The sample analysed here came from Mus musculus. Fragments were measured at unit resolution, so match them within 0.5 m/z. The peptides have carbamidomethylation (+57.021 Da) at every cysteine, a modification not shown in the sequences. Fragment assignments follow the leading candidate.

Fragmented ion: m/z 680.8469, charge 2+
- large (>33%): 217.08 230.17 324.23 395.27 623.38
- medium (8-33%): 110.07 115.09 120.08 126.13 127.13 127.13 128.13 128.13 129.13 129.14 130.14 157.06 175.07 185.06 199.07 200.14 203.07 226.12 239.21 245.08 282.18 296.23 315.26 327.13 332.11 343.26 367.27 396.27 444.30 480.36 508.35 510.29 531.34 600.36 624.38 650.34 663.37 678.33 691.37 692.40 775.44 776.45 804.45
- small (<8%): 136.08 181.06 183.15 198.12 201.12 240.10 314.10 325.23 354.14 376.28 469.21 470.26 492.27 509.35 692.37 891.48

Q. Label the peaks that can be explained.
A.
y1: 175.07
b3: 395.27
b4: 508.35
b5: 623.38
b6-NH3: 663.37
a1: 129.14
a3: 367.27
a4: 480.36
imm H: 110.07
b3 isotope: 396.27
b4 isotope: 509.35

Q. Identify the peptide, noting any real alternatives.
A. RT(ph)GLDGGRHRR, probability 90%

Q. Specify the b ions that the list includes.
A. b3, b4 and b5.

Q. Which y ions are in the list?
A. y1.

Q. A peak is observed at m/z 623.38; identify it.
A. m/z 623.38 = b5; the first 5 residues (RTGLD), charge 1+.